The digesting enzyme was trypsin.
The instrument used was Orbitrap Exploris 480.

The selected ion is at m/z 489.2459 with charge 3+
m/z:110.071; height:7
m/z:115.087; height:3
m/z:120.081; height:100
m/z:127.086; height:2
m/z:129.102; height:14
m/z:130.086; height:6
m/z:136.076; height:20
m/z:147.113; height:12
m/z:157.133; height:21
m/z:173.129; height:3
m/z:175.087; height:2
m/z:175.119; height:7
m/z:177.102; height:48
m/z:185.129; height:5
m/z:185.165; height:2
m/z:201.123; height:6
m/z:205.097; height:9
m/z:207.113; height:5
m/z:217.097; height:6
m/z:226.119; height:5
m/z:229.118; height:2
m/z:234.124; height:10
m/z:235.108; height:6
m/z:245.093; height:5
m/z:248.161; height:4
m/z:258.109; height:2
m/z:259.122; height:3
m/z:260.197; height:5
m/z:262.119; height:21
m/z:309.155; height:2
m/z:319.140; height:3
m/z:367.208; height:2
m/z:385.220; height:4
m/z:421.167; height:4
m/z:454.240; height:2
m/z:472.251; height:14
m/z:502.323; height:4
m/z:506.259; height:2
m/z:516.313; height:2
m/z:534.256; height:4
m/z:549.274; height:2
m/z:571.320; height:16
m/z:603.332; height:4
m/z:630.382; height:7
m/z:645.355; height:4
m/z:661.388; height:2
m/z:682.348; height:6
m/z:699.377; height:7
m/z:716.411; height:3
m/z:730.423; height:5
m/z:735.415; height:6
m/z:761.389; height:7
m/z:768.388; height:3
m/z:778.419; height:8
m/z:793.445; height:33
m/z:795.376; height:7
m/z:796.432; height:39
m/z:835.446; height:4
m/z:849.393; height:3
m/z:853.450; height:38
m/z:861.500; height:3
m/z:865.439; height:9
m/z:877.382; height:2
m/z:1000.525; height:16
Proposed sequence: GFFNFGPQVSHTK - near certain, 99%
Theoretical neutral mass: 1464.7150 Da | Precursor error: +0.6 ppm | Explained intensity: 64% | Cleavages seen: 10 of 12 | Order not fixed by the main ion series: G1-F2, F3-N4
Labelled peaks: 147.11 -> y1; 248.16 -> y2; 385.22 -> y3; 472.25 -> y4; 571.32 -> y5; 699.38 -> y6; 796.43 -> y7; 853.45 -> y8; 1000.53 -> y9; 205.10 -> b2; 129.10 -> y1-H2O; 130.09 -> y1-NH3; 367.21 -> y3-H2O; 454.24 -> y4-H2O; 682.35 -> y6-NH3; 778.42 -> y7-H2O; 835.45 -> y8-H2O; 549.27 -> y10-NH3^2; 177.10 -> a2; 226.12 -> internal PQ; 234.12 -> internal FN-CO; 262.12 -> internal FN; 319.14 -> internal NFG; 110.07 -> H immonium; 120.08 -> F immonium